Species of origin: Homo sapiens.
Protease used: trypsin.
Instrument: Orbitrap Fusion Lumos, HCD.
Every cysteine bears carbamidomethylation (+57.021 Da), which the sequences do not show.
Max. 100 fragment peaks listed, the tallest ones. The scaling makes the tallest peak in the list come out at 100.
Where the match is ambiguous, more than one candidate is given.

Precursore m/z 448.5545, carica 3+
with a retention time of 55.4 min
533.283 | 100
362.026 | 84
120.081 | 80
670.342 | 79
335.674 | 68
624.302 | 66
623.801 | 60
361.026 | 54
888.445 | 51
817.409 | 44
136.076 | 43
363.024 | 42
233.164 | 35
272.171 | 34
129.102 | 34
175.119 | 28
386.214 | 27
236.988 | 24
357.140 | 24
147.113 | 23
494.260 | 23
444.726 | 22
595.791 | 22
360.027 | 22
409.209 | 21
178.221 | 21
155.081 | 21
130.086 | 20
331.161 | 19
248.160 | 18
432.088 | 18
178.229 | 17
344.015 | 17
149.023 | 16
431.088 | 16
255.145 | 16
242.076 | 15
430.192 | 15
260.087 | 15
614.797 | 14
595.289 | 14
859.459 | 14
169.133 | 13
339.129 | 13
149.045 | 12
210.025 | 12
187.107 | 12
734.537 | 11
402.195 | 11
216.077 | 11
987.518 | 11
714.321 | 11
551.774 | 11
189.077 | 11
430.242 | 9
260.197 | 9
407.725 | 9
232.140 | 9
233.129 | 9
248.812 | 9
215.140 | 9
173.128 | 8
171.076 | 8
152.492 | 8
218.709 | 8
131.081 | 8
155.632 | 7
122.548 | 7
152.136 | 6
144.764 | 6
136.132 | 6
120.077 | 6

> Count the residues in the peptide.
12 residues.

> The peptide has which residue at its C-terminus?
Arginine, R.

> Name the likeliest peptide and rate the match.
PGSDVAFHFNPR (firm, 99%)

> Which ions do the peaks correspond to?
y1	175.12
y2	272.17
y3	386.21
y4	533.28
y5	670.34
y5^2+	335.67
y6	817.41
y6^2+	409.21
y7	888.45
y7^2+	444.73
y8	987.52
y8^2+	494.26
y9^2+	551.77
y10^2+	595.29
y11^2+	623.80
b2	155.08
b4	357.14
y2-NH3	255.15
y11-H2O^2+	614.80
b4-H2O	339.13
internal GSD-H2O	242.08
internal GSD	260.09
immonium F	120.08
y11^2+ isotope	624.30

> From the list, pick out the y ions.
y1, y2, y3, y4, y5, y6, y7, y8, y9, y10 and y11.

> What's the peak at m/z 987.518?
mz=987.518; ion=y8; description=the last 8 residues (VAFHFNPR), charge 1+

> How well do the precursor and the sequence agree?
Calc. m/z 448.5546, error -0.1 ppm.

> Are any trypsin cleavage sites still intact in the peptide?
Zero missed sites.